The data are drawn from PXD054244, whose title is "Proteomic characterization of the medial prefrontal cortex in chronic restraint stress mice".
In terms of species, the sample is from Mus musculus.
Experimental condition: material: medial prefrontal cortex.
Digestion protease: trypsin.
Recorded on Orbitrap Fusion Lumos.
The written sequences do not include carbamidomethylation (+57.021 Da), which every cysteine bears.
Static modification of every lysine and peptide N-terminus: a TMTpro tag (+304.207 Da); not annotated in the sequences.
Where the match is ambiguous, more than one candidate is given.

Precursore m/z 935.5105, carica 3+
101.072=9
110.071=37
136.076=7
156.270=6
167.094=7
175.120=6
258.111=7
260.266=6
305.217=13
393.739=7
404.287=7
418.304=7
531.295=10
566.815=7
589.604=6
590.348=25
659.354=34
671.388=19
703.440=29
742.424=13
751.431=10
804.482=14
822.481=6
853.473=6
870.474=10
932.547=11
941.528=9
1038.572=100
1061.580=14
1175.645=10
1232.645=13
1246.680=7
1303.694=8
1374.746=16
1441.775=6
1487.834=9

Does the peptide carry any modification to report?
The answer is no.

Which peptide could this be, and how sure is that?
#1 VGELTQEANALAAGHPAQAPAINTR | confident, 99%

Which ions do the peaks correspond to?
101.072: Imm-Q
110.071: Imm-H
175.120: y1
258.111: int(QE)
305.217: intact tag
404.287: b1
590.348: b3
671.388: y6
703.440: b4
742.424: y7
804.482: b5
853.473: y8-NH3
870.474: y8
932.547: b6
941.528: y9
1038.572: y10
1061.580: b7
1175.645: y11
1232.645: y12
1246.680: b9
1303.694: y13
1374.746: y14
1487.834: y15